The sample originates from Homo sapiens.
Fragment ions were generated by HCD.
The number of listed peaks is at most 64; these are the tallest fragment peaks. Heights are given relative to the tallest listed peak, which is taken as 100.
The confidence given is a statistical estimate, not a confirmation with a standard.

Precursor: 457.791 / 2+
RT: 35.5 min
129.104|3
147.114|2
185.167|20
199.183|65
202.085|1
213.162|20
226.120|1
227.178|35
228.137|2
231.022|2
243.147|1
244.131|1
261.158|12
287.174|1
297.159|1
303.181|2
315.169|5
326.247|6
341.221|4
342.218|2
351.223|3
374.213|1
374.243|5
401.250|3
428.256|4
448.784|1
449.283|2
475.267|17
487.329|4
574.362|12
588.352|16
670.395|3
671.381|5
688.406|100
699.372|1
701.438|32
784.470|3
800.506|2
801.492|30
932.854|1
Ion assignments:
- 147.114: y1
- 261.158: y2
- 374.243: y3
- 487.329: y4
- 574.362: y5
- 688.406: y6
- 801.492: y7
- 401.250: y7(2+)
- 227.178: b2
- 341.221: b3
- 428.256: b4
- 129.104: y1-H2O
- 243.147: y2-H2O
- 244.131: y2-NH3
- 670.395: y6-H2O
- 671.381: y6-NH3
- 784.470: y7-NH3
- 199.183: a2
- 448.784: parent-H2O(2+)
- 449.283: parent-NH3(2+)
- 202.085: internal-NS
- 228.137: internal-LN
- 297.159: internal-LNS-H2O
- 315.169: internal-LNS
Sequence: ILNSLINK, almost certain, 99%
Elemental formula: C41H75N11O12; Calculated monoisotopic mass: 913.5597 Da; Share of listed intensity explained: 71%; Source protein: Platelet glycoprotein 4 (CD36, P16671); Protein positions: 157-164; Order not shown by the fragments: none